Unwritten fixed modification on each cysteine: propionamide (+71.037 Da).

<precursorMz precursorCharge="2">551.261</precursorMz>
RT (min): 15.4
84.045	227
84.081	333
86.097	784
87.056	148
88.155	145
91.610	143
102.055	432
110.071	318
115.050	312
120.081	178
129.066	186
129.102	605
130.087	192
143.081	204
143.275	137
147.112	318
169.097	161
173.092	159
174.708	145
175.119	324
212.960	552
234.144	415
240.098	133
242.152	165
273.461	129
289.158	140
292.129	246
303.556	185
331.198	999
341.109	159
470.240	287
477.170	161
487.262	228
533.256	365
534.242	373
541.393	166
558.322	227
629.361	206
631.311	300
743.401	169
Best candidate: GGEDNANLPSK, probability 0.99
Chemical formula: C44H72N14O19
Theoretical neutral mass: 1100.5098 Da
Intensity explained: 50%
Order not shown by the fragments: E3-D4, N7-L8
Explained peaks: E-H2O immonium = 84.045 | K-NH3 immonium = 84.081 | L/I immonium = 86.097 | a2 = 87.056 | E immonium = 102.055 | b2 = 115.050 | y1-H2O = 129.102 | y1-NH3 = 130.087 | y1 = 147.112 | y2 = 234.144 | y3 = 331.198 | b4-H2O = 341.109 | y5 = 558.322 | y6 = 629.361 | y7 = 743.401

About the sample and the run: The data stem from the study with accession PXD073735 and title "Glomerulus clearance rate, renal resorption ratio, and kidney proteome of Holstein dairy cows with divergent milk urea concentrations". The sample was sourced from Bos taurus. Sample conditions: strain: German Holstein; material: kidney cortex and medulla; medium: total mixed ration, 15% crude protein. enzyme=trypsin. Which instrument? Q Exactive HF.